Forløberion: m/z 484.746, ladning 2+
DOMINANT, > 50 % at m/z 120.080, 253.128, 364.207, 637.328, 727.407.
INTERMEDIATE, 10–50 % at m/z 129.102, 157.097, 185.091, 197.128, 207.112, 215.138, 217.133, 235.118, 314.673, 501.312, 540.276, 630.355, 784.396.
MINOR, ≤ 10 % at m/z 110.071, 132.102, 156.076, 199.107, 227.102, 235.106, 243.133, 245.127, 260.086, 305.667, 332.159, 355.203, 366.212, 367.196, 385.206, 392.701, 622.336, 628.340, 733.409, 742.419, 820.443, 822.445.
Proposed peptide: SPFPSSIPH
Estimated confidence: 0.99
Mods: none
Formula: C45H65N11O13
Calculated monoisotopic mass: 967.4763 Da
Share of listed intensity explained: 46%
Bond coverage: 6 of 8
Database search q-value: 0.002
Protein match: Dymeclin (DYM, Q7RTS9)
Position in protein: 318-326
Precursor neutral mass: 967.477 Da
Order not fixed by the main ion series: S1-P2
Interpreted peaks: 110.071 is imm. H; 120.080 is imm. F; 156.076 is y(1); 157.097 is a(2); 185.091 is b(2); 217.133 is internal-PF-CO; 235.118 is y(2)-H2O; 245.127 is internal-PF; 253.128 is y(2); 332.159 is b(3); 366.212 is y(3); 385.206 is internal-PSSI; 392.701 is y(7)²⁺; 540.276 is y(5); 637.328 is y(6); 784.396 is y(7)

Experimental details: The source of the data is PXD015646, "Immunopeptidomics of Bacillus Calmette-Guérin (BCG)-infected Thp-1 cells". Was there a digestion step? No, the peptides were measured without protease treatment. The data come from Orbitrap Fusion Lumos.